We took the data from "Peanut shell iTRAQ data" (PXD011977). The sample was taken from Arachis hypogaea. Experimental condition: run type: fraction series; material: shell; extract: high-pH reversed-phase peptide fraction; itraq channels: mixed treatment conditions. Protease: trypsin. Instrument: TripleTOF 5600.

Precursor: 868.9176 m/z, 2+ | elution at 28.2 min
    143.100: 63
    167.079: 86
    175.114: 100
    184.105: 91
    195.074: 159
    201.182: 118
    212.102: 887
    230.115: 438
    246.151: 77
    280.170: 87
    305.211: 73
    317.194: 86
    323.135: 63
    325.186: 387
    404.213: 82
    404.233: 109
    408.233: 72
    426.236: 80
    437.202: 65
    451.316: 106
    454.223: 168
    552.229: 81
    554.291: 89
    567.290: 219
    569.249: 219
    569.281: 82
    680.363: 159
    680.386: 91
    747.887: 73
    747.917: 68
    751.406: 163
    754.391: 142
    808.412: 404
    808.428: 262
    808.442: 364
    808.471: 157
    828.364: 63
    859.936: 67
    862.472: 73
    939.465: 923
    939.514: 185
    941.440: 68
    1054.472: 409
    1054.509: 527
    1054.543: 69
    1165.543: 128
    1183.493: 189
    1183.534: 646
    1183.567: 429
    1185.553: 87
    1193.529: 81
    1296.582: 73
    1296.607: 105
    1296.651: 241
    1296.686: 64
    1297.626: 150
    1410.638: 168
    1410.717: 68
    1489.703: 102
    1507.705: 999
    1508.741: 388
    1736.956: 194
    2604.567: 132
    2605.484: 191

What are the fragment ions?
317.194 y3 | 404.233 y4 | 567.290 y5 | 680.363 y6 | 751.406 y7 | 808.428 y8 | 939.465 y9 | 1054.509 y10 | 1183.534 y11 | 1296.607 y12 | 1507.705 y14 | 230.115 b2 | 554.291 b5 | 1165.543 y11-H2O | 1489.703 y14-H2O | 212.102 b2-H2O | 325.186 internal-PNI

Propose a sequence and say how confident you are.
TQPNIEDMGALYSAAR (confident, 99%)

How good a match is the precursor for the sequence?
The theoretical m/z is 868.9172, which gives an error of +0.4 ppm.

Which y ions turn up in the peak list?
y3, y4, y5, y6, y7, y8, y9, y10, y11, y12 and y14.